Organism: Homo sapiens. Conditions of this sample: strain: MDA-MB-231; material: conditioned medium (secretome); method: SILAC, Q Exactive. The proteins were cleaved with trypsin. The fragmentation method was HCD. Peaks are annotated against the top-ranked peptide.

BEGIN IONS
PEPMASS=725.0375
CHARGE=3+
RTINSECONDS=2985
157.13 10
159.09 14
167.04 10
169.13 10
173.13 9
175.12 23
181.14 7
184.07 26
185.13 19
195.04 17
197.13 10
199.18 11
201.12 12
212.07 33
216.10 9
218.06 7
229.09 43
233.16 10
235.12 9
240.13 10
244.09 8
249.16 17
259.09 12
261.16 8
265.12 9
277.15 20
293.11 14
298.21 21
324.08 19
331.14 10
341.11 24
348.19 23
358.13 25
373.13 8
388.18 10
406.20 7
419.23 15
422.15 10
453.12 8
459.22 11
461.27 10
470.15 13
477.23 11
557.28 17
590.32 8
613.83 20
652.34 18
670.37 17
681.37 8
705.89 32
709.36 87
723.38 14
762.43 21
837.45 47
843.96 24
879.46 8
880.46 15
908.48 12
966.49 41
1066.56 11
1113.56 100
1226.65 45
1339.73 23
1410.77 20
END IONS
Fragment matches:
| m/z | ion |
|---|---|
| 157.13 | int LA-CO |
| 175.12 | y1 |
| 185.13 | int LA |
| 212.07 | b2-NH3 |
| 216.10 | int NE-CO |
| 229.09 | b2 |
| 233.16 | int IF-CO |
| 244.09 | int NE |
| 249.16 | int YL-CO |
| 259.09 | int EE |
| 261.16 | int IF |
| 265.12 | int EY-CO |
| 277.15 | int YL |
| 293.11 | int EY |
| 298.21 | int LAL |
| 341.11 | b3-NH3 |
| 348.19 | int YLA |
| 358.13 | b3 |
| 373.13 | int NEE |
| 388.18 | int EYL-H2O |
| 406.20 | int EYL |
| 419.23 | y8²⁺ |
| 422.15 | int EEY |
| 461.27 | int YLAL |
| 470.15 | b4-NH3 |
| 477.23 | int EYLA |
| 557.28 | y10²⁺ |
| 613.83 | y11²⁺ |
| 652.34 | y6 |
| 670.37 | y12²⁺ |
| 705.89 | y13²⁺ |
| 709.36 | y7 |
| 762.43 | y14²⁺ |
| 837.45 | y8 |
| 843.96 | y15²⁺ |
| 908.48 | y16²⁺ |
| 966.49 | y9 |
| 1113.56 | y10 |
| 1226.65 | y11 |
| 1339.73 | y12 |
| 1410.77 | y13 |
Shortlist:
- NNEEYLALIFEKGGSYLGR - high, 99%
Modified residues: none
Theoretical neutral mass: 2172.0851 Da
Precursor mass error: +2.5 ppm
Explained intensity: 78%
Measured neutral mass: 2172.091 Da
Stretches of unproven order: G14-G18